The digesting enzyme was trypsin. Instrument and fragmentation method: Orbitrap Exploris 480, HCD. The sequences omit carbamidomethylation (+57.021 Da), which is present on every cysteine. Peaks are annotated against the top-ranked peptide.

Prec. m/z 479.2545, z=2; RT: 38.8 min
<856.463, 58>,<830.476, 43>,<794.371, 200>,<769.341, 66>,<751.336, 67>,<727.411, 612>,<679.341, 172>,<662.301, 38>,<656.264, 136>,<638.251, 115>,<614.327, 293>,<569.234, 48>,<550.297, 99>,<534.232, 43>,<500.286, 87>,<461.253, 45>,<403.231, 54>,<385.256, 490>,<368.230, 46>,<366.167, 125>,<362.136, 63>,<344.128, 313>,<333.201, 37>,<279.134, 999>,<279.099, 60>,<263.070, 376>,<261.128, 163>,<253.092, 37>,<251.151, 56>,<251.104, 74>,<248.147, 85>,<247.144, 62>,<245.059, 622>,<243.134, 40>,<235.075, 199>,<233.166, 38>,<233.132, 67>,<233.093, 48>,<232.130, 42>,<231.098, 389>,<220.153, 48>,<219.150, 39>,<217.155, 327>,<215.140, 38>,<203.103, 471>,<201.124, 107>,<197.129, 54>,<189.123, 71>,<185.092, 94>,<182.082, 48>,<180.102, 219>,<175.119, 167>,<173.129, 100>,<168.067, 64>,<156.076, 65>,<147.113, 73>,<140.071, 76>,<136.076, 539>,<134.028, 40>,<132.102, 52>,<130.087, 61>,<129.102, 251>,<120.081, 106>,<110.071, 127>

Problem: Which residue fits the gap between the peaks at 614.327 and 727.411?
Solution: The gap is 113.084, which matches leucine or isoleucine (L/I), residue mass 113.084.

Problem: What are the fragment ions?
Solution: 175.12: y1; 385.26: y3; 500.29: y4; 614.33: y5; 727.41: y6; 231.10: b2; 368.23: y3-NH3; 203.10: a2

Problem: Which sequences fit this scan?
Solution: TELNDPIR
ID confidence: confident, 99%

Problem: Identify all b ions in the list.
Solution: b2.

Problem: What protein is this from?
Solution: Lysine--tRNA ligase isoform X1 (kars1, A0AC58FXH6), residues 513 to 520.